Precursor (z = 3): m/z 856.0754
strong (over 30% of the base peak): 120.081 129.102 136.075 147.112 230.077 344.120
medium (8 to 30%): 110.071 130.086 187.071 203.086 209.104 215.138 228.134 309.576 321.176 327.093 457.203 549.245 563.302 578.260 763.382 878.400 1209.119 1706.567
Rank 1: NDNIVTINYVQLDDADAEIESSK - fairly confident, 90%
Monoisotopic mass: 2565.2082 Da; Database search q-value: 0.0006; Protein: Trigger factor (tig, A0AA87TGH7); Position in protein: 169-191; Measured neutral mass: 2565.204 Da; Order not shown by the fragments: N1-D2, V5-A15, A17-E18, I19-E20
Assignments:
ion	m/z
y1	147.112
y3	321.176
y5	563.302
y7	763.382
y8	878.400
b2	230.077
b3	344.120
b4	457.203
y1-H2O	129.102
y1-NH3	130.086
b3-NH3	327.093
DA internal	187.071
TI internal	215.138
NI internal	228.134
Imm-Y	136.075

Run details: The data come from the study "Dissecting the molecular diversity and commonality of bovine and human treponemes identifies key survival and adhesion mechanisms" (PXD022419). The peptides come from proteins digested with trypsin. Which instrument? Q Exactive.